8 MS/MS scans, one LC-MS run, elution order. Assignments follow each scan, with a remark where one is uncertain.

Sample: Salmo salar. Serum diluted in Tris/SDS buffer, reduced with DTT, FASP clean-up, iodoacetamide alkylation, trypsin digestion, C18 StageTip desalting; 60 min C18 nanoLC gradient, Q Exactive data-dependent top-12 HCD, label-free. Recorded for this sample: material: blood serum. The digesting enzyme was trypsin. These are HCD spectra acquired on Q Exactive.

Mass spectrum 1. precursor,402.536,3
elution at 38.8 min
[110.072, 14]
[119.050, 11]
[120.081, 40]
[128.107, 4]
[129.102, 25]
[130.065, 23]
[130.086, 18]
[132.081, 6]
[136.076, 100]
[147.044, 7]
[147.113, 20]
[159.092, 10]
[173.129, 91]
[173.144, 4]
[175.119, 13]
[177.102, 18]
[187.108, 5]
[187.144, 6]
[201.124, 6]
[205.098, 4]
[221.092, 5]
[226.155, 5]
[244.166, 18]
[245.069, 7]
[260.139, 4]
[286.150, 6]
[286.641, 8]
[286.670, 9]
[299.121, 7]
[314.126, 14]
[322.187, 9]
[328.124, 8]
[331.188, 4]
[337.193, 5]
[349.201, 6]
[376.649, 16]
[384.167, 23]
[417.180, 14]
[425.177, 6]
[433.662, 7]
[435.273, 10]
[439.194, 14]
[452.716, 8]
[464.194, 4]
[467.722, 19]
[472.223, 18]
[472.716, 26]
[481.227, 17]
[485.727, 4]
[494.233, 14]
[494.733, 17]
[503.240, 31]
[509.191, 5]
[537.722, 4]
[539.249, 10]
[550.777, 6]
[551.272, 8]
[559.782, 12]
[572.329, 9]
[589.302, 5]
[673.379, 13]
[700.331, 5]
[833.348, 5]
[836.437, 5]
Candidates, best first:
- SLTWEPPLPK + a potassium ion in place of a proton (+37.956 Da) (site open) (prob. 90%)
Interpreted peaks:
[110.072, 14] n/a
[119.050, 11] n/a
[120.081, 40] n/a
[128.107, 4] n/a
[129.102, 25] y1-18
[130.065, 23] n/a
[130.086, 18] y1-17
[132.081, 6] n/a
[136.076, 100] n/a
[147.044, 7] n/a
[147.113, 20] y1
[159.092, 10] imm. W
[173.129, 91] a2
[173.144, 4] n/a
[175.119, 13] n/a
[177.102, 18] n/a
[187.108, 5] n/a
[187.144, 6] n/a
[201.124, 6] b2
[205.098, 4] n/a
[221.092, 5] n/a
[226.155, 5] y2-18
[244.166, 18] y2
[245.069, 7] n/a
[260.139, 4] n/a
[286.150, 6] n/a
[286.641, 8] n/a
[286.670, 9] n/a
[299.121, 7] n/a
[314.126, 14] n/a
[322.187, 9] n/a
[328.124, 8] n/a
[331.188, 4] n/a
[337.193, 5] n/a
[349.201, 6] n/a
[376.649, 16] n/a
[384.167, 23] n/a
[417.180, 14] n/a
[425.177, 6] n/a
[433.662, 7] n/a
[435.273, 10] n/a
[439.194, 14] n/a
[452.716, 8] y7^2
[464.194, 4] n/a
[467.722, 19] n/a
[472.223, 18] n/a
[472.716, 26] n/a
[481.227, 17] n/a
[485.727, 4] n/a
[494.233, 14] y8-18^2
[494.733, 17] y8-17^2
[503.240, 31] y8^2
[509.191, 5] n/a
[537.722, 4] n/a
[539.249, 10] n/a
[550.777, 6] y9-18^2
[551.272, 8] y9-17^2
[559.782, 12] y9^2
[572.329, 9] n/a
[589.302, 5] n/a
[673.379, 13] n/a
[700.331, 5] y6-18
[833.348, 5] n/a
[836.437, 5] n/a

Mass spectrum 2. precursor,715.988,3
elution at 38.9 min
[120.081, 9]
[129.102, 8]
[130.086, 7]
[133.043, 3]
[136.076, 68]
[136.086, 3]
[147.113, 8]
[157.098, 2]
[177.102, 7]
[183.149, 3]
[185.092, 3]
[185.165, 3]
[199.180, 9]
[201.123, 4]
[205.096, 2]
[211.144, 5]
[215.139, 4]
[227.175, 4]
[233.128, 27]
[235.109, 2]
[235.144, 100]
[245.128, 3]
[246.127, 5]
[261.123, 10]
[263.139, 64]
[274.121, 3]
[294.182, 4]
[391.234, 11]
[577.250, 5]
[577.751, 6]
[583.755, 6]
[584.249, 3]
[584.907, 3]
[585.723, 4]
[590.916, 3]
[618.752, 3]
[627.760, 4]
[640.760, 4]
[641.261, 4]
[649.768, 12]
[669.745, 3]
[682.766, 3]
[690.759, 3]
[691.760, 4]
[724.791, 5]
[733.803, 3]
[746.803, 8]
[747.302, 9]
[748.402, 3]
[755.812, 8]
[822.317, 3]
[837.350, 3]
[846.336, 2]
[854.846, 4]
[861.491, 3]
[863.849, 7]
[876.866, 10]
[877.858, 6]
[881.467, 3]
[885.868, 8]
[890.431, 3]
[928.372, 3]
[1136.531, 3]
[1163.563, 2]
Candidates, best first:
- YVIPYPDGPTDQQNEPFK with a potassium ion in place of a proton (+37.956 Da); the site is not settled (prob. 90%)
Interpreted peaks:
[120.081, 9] imm. F
[129.102, 8] y1-18
[130.086, 7] y1-17
[133.043, 3] n/a
[136.076, 68] imm. Y
[136.086, 3] n/a
[147.113, 8] y1
[157.098, 2] n/a
[177.102, 7] n/a
[183.149, 3] int IP-28
[185.092, 3] n/a
[185.165, 3] n/a
[199.180, 9] n/a
[201.123, 4] n/a
[205.096, 2] n/a
[211.144, 5] int IP
[215.139, 4] n/a
[227.175, 4] n/a
[233.128, 27] int PY-28
[235.109, 2] n/a
[235.144, 100] a2
[245.128, 3] b2-18
[246.127, 5] n/a
[261.123, 10] int PY
[263.139, 64] b2
[274.121, 3] n/a
[294.182, 4] y2
[391.234, 11] y3
[577.250, 5] n/a
[577.751, 6] n/a
[583.755, 6] n/a
[584.249, 3] n/a
[584.907, 3] n/a
[585.723, 4] n/a
[590.916, 3] y15^3
[618.752, 3] n/a
[627.760, 4] n/a
[640.760, 4] y11-18^2
[641.261, 4] y11-17^2
[649.768, 12] y11^2
[669.745, 3] n/a
[682.766, 3] n/a
[690.759, 3] n/a
[691.760, 4] n/a
[724.791, 5] n/a
[733.803, 3] n/a
[746.803, 8] y13-18^2
[747.302, 9] y13-17^2
[748.402, 3] n/a
[755.812, 8] y13^2
[822.317, 3] n/a
[837.350, 3] y14^2
[846.336, 2] n/a
[854.846, 4] n/a
[861.491, 3] n/a
[863.849, 7] n/a
[876.866, 10] y15-18^2
[877.858, 6] n/a
[881.467, 3] n/a
[885.868, 8] y15^2
[890.431, 3] y7
[928.372, 3] n/a
[1136.531, 3] n/a
[1163.563, 2] n/a

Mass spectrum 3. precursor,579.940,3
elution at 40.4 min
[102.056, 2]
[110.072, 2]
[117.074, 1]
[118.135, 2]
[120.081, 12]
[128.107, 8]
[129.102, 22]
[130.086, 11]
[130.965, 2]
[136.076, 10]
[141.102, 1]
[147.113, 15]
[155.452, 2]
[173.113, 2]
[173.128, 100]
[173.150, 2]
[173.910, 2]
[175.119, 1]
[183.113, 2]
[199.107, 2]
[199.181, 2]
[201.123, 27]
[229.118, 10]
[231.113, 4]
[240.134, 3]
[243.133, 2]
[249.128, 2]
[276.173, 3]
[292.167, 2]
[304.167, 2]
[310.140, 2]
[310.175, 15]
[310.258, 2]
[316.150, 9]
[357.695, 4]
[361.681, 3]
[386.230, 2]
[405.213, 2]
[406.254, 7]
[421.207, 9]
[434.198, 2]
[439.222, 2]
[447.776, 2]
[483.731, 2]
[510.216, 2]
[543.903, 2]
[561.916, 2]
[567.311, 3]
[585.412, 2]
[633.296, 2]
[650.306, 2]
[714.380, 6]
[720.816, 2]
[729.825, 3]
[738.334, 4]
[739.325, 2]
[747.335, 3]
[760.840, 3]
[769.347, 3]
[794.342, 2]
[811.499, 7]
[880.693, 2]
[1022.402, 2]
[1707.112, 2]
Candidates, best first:
- SIDLLDDTEFKEYK with a sodium ion in place of a proton (+21.982 Da); the site is not settled (prob. 90%)
Interpreted peaks:
[102.056, 2] imm. E
[110.072, 2] n/a
[117.074, 1] n/a
[118.135, 2] n/a
[120.081, 12] imm. F
[128.107, 8] n/a
[129.102, 22] y1-18
[130.086, 11] y1-17
[130.965, 2] n/a
[136.076, 10] imm. Y
[141.102, 1] n/a
[147.113, 15] y1
[155.452, 2] n/a
[173.113, 2] n/a
[173.128, 100] a2
[173.150, 2] n/a
[173.910, 2] n/a
[175.119, 1] n/a
[183.113, 2] b2-18
[199.107, 2] n/a
[199.181, 2] n/a
[201.123, 27] b2
[229.118, 10] int ID
[231.113, 4] n/a
[240.134, 3] n/a
[243.133, 2] n/a
[249.128, 2] n/a
[276.173, 3] int FK
[292.167, 2] y2-18
[304.167, 2] n/a
[310.140, 2] n/a
[310.175, 15] y2
[310.258, 2] n/a
[316.150, 9] b3
[357.695, 4] y5^2
[361.681, 3] n/a
[386.230, 2] n/a
[405.213, 2] int FKE
[406.254, 7] n/a
[421.207, 9] y3-18
[434.198, 2] n/a
[439.222, 2] y3
[447.776, 2] n/a
[483.731, 2] y7^2
[510.216, 2] n/a
[543.903, 2] n/a
[561.916, 2] n/a
[567.311, 3] y4
[585.412, 2] n/a
[633.296, 2] n/a
[650.306, 2] b11^2
[714.380, 6] y5
[720.816, 2] n/a
[729.825, 3] n/a
[738.334, 4] n/a
[739.325, 2] n/a
[747.335, 3] n/a
[760.840, 3] y12-17^2
[769.347, 3] y12^2
[794.342, 2] n/a
[811.499, 7] n/a
[880.693, 2] n/a
[1022.402, 2] n/a
[1707.112, 2] n/a

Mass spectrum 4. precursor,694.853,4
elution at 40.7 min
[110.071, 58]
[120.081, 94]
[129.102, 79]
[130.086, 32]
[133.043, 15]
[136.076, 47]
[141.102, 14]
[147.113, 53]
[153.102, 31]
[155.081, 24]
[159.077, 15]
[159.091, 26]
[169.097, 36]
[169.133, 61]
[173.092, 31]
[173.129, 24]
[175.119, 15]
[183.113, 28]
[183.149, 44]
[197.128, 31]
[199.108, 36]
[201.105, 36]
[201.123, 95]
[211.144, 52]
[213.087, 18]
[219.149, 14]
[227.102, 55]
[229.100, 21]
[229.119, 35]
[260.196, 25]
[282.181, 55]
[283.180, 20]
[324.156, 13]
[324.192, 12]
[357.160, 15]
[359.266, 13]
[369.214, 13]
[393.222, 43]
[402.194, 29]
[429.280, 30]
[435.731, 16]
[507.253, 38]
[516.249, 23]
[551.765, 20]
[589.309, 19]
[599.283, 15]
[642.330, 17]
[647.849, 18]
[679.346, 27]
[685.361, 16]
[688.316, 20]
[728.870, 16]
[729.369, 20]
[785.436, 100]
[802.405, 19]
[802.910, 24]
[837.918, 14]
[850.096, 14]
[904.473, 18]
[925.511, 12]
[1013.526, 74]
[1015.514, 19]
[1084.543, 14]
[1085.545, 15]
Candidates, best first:
- EVLGVEGPIDAAFVC[Carbamidomethyl]QDHHIAHVIK plus a sodium ion in place of a proton (+21.982 Da), site not determined (prob. 40%)
Interpreted peaks:
[110.071, 58] imm. H
[120.081, 94] imm. F
[129.102, 79] y1-18
[130.086, 32] y1-17
[133.043, 15] imm. C(cam)
[136.076, 47] n/a
[141.102, 14] n/a
[147.113, 53] y1
[153.102, 31] n/a
[155.081, 24] n/a
[159.077, 15] n/a
[159.091, 26] n/a
[169.097, 36] n/a
[169.133, 61] n/a
[173.092, 31] n/a
[173.129, 24] n/a
[175.119, 15] n/a
[183.113, 28] n/a
[183.149, 44] n/a
[197.128, 31] n/a
[199.108, 36] n/a
[201.105, 36] n/a
[201.123, 95] a2
[211.144, 52] n/a
[213.087, 18] n/a
[219.149, 14] n/a
[227.102, 55] n/a
[229.100, 21] n/a
[229.119, 35] b2
[260.196, 25] y2
[282.181, 55] n/a
[283.180, 20] n/a
[324.156, 13] n/a
[324.192, 12] b3-18
[357.160, 15] n/a
[359.266, 13] y3
[369.214, 13] n/a
[393.222, 43] n/a
[402.194, 29] n/a
[429.280, 30] n/a
[435.731, 16] n/a
[507.253, 38] n/a
[516.249, 23] n/a
[551.765, 20] n/a
[589.309, 19] n/a
[599.283, 15] n/a
[642.330, 17] n/a
[647.849, 18] n/a
[679.346, 27] y11^2
[685.361, 16] n/a
[688.316, 20] b7-18
[728.870, 16] y12^2
[729.369, 20] y12^2 13C
[785.436, 100] n/a
[802.405, 19] y13^2
[802.910, 24] y13^2 13C
[837.918, 14] y14^2
[850.096, 14] y23^3
[904.473, 18] n/a
[925.511, 12] n/a
[1013.526, 74] n/a
[1015.514, 19] n/a
[1084.543, 14] b11-18
[1085.545, 15] b11-18 13C

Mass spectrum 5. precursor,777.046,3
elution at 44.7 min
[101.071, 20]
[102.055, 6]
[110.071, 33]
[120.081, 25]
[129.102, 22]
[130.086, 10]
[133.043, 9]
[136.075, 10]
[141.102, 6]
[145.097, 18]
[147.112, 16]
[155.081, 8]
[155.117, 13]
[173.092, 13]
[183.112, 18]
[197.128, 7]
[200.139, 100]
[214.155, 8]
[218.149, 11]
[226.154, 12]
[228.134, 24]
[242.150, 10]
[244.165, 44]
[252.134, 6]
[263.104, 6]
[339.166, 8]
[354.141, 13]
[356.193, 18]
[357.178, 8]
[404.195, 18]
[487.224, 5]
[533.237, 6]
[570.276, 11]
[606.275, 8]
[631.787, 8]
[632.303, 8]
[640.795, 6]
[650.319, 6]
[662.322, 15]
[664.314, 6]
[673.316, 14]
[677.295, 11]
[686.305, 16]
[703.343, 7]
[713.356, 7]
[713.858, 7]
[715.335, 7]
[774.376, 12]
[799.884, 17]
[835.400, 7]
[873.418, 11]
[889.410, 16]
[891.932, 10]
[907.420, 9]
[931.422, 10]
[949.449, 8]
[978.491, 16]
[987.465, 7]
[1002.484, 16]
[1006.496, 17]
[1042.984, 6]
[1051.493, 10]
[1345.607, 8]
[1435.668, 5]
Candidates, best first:
- NIQLDFPGVPSHLDAAVEC[Carbamidomethyl]PK with a sodium ion in place of a proton (+21.982 Da); the site is not settled (prob. 90%)
Interpreted peaks:
[101.071, 20] imm. Q
[102.055, 6] imm. E
[110.071, 33] imm. H
[120.081, 25] imm. F
[129.102, 22] y1-18
[130.086, 10] y1-17
[133.043, 9] imm. C(cam)
[136.075, 10] n/a
[141.102, 6] n/a
[145.097, 18] n/a
[147.112, 16] y1
[155.081, 8] int PG
[155.117, 13] n/a
[173.092, 13] n/a
[183.112, 18] n/a
[197.128, 7] int VP
[200.139, 100] a2
[214.155, 8] int IQ-28
[218.149, 11] n/a
[226.154, 12] y2-18
[228.134, 24] b2
[242.150, 10] int IQ
[244.165, 44] y2
[252.134, 6] n/a
[263.104, 6] n/a
[339.166, 8] b3-17
[354.141, 13] n/a
[356.193, 18] b3
[357.178, 8] int DAAV
[404.195, 18] y3
[487.224, 5] n/a
[533.237, 6] y4
[570.276, 11] y10^2
[606.275, 8] b5
[631.787, 8] n/a
[632.303, 8] y5
[640.795, 6] n/a
[650.319, 6] n/a
[662.322, 15] y12^2
[664.314, 6] b12^2
[673.316, 14] n/a
[677.295, 11] n/a
[686.305, 16] y6-17
[703.343, 7] y6
[713.356, 7] n/a
[713.858, 7] n/a
[715.335, 7] n/a
[774.376, 12] y7
[799.884, 17] n/a
[835.400, 7] n/a
[873.418, 11] n/a
[889.410, 16] y8
[891.932, 10] n/a
[907.420, 9] b8
[931.422, 10] n/a
[949.449, 8] n/a
[978.491, 16] n/a
[987.465, 7] y18^2
[1002.484, 16] y9
[1006.496, 17] b9
[1042.984, 6] y19-17^2
[1051.493, 10] y19^2
[1345.607, 8] n/a
[1435.668, 5] n/a

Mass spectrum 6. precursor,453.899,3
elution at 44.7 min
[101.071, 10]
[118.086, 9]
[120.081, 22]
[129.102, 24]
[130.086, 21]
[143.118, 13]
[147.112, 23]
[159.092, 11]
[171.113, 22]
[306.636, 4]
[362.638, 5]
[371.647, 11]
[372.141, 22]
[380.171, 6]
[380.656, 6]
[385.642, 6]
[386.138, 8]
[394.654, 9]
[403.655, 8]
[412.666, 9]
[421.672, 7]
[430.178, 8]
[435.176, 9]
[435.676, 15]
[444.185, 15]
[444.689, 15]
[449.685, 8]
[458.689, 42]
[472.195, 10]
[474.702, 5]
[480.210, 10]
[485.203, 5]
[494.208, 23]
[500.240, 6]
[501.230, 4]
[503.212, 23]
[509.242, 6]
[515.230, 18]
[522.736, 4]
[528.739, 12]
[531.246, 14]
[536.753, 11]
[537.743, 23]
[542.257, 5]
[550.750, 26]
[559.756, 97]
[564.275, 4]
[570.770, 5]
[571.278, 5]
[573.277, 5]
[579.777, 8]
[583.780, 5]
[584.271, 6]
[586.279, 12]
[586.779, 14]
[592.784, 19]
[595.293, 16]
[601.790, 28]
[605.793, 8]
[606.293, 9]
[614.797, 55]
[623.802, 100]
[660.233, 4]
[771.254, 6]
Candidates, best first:
- LGATTASIFEALK with a calcium ion in place of two protons (+37.947 Da); the site is not settled (prob. 40%)
Interpreted peaks:
[101.071, 10] n/a
[118.086, 9] n/a
[120.081, 22] imm. F
[129.102, 24] y1-18
[130.086, 21] y1-17
[143.118, 13] a2
[147.112, 23] y1
[159.092, 11] n/a
[171.113, 22] b2
[306.636, 4] n/a
[362.638, 5] n/a
[371.647, 11] n/a
[372.141, 22] n/a
[380.171, 6] n/a
[380.656, 6] n/a
[385.642, 6] n/a
[386.138, 8] n/a
[394.654, 9] n/a
[403.655, 8] n/a
[412.666, 9] n/a
[421.672, 7] n/a
[430.178, 8] n/a
[435.176, 9] n/a
[435.676, 15] n/a
[444.185, 15] n/a
[444.689, 15] n/a
[449.685, 8] n/a
[458.689, 42] n/a
[472.195, 10] n/a
[474.702, 5] n/a
[480.210, 10] y4-18
[485.203, 5] n/a
[494.208, 23] n/a
[500.240, 6] y9-18^2
[501.230, 4] n/a
[503.212, 23] n/a
[509.242, 6] n/a
[515.230, 18] n/a
[522.736, 4] n/a
[528.739, 12] n/a
[531.246, 14] n/a
[536.753, 11] n/a
[537.743, 23] n/a
[542.257, 5] n/a
[550.750, 26] n/a
[559.756, 97] n/a
[564.275, 4] n/a
[570.770, 5] n/a
[571.278, 5] n/a
[573.277, 5] n/a
[579.777, 8] n/a
[583.780, 5] n/a
[584.271, 6] n/a
[586.279, 12] n/a
[586.779, 14] y11-17^2
[592.784, 19] n/a
[595.293, 16] y11^2
[601.790, 28] n/a
[605.793, 8] n/a
[606.293, 9] n/a
[614.797, 55] y12-18^2
[623.802, 100] y12^2
[660.233, 4] n/a
[771.254, 6] n/a

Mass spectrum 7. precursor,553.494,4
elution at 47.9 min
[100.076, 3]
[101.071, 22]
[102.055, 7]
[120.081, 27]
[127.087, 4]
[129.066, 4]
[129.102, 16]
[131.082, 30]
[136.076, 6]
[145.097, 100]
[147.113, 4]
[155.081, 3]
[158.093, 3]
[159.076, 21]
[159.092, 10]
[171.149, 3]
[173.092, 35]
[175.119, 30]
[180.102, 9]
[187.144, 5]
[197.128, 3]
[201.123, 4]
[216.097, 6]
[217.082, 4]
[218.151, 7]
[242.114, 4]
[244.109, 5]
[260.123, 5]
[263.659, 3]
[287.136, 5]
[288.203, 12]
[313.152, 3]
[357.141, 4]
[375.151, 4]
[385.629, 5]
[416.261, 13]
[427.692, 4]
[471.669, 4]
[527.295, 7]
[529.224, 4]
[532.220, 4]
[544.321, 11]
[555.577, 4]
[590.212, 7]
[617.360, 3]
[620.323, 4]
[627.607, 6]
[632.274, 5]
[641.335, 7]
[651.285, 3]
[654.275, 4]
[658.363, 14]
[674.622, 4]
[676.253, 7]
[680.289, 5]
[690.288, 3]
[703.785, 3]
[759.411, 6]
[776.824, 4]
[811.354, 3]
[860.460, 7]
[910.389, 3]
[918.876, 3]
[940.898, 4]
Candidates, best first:
- TASATDIEDFFDTTNQQIR with a calcium ion in place of two protons (+37.947 Da); the site is not settled (prob. 90%)
Interpreted peaks:
[100.076, 3] n/a
[101.071, 22] imm. Q
[102.055, 7] imm. E
[120.081, 27] imm. F
[127.087, 4] n/a
[129.066, 4] n/a
[129.102, 16] n/a
[131.082, 30] int AS-28
[136.076, 6] n/a
[145.097, 100] a2
[147.113, 4] n/a
[155.081, 3] b2-18
[158.093, 3] y1-17
[159.076, 21] int AS
[159.092, 10] n/a
[171.149, 3] n/a
[173.092, 35] b2
[175.119, 30] y1
[180.102, 9] n/a
[187.144, 5] n/a
[197.128, 3] n/a
[201.123, 4] n/a
[216.097, 6] int TN
[217.082, 4] int TD
[218.151, 7] n/a
[242.114, 4] b3-18
[244.109, 5] n/a
[260.123, 5] b3
[263.659, 3] n/a
[287.136, 5] n/a
[288.203, 12] y2
[313.152, 3] b4-18
[357.141, 4] n/a
[375.151, 4] int SATD
[385.629, 5] n/a
[416.261, 13] y3
[427.692, 4] n/a
[471.669, 4] n/a
[527.295, 7] y4-17
[529.224, 4] b6-18
[532.220, 4] n/a
[544.321, 11] y4
[555.577, 4] n/a
[590.212, 7] n/a
[617.360, 3] n/a
[620.323, 4] n/a
[627.607, 6] n/a
[632.274, 5] n/a
[641.335, 7] y5-17
[651.285, 3] n/a
[654.275, 4] n/a
[658.363, 14] y5
[674.622, 4] n/a
[676.253, 7] n/a
[680.289, 5] n/a
[690.288, 3] n/a
[703.785, 3] n/a
[759.411, 6] y6
[776.824, 4] n/a
[811.354, 3] n/a
[860.460, 7] y7
[910.389, 3] n/a
[918.876, 3] n/a
[940.898, 4] y15^2

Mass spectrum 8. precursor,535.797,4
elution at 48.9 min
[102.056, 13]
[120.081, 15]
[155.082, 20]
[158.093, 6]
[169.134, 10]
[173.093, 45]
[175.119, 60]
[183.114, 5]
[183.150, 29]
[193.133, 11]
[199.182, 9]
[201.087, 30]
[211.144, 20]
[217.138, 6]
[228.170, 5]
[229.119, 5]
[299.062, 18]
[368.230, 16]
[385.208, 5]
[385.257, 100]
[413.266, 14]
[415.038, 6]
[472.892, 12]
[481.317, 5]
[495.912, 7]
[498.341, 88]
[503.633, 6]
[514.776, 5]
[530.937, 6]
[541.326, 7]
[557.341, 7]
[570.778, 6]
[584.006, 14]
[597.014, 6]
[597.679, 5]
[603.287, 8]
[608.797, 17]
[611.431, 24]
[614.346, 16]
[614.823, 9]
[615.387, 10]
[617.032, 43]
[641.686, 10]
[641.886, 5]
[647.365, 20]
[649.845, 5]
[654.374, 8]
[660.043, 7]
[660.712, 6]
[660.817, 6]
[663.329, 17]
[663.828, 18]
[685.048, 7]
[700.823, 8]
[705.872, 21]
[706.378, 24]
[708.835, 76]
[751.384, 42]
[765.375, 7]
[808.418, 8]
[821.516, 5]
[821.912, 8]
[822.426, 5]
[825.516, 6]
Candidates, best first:
- AEVELC[Carbamidomethyl]RPLVPNIIIPIR with a potassium ion in place of a proton (+37.956 Da) (unlocalised) (prob. 40%)
Interpreted peaks:
[102.056, 13] imm. E
[120.081, 15] n/a
[155.082, 20] n/a
[158.093, 6] y1-17
[169.134, 10] n/a
[173.093, 45] a2
[175.119, 60] y1
[183.114, 5] n/a
[183.150, 29] int PL-28
[193.133, 11] y3^2
[199.182, 9] n/a
[201.087, 30] b2
[211.144, 20] int PL
[217.138, 6] n/a
[228.170, 5] n/a
[229.119, 5] int EV
[299.062, 18] n/a
[368.230, 16] y3-17
[385.208, 5] n/a
[385.257, 100] y3
[413.266, 14] n/a
[415.038, 6] n/a
[472.892, 12] n/a
[481.317, 5] y4-17
[495.912, 7] n/a
[498.341, 88] y4
[503.633, 6] n/a
[514.776, 5] n/a
[530.937, 6] n/a
[541.326, 7] n/a
[557.341, 7] n/a
[570.778, 6] n/a
[584.006, 14] n/a
[597.014, 6] n/a
[597.679, 5] n/a
[603.287, 8] b10^2
[608.797, 17] n/a
[611.431, 24] y5
[614.346, 16] y15^3
[614.823, 9] n/a
[615.387, 10] n/a
[617.032, 43] n/a
[641.686, 10] n/a
[641.886, 5] n/a
[647.365, 20] y16^3
[649.845, 5] n/a
[654.374, 8] n/a
[660.043, 7] n/a
[660.712, 6] n/a
[660.817, 6] n/a
[663.329, 17] n/a
[663.828, 18] n/a
[685.048, 7] n/a
[700.823, 8] n/a
[705.872, 21] n/a
[706.378, 24] n/a
[708.835, 76] b12^2
[751.384, 42] n/a
[765.375, 7] b13^2
[808.418, 8] n/a
[821.516, 5] y7-17
[821.912, 8] b14^2
[822.426, 5] n/a
[825.516, 6] n/a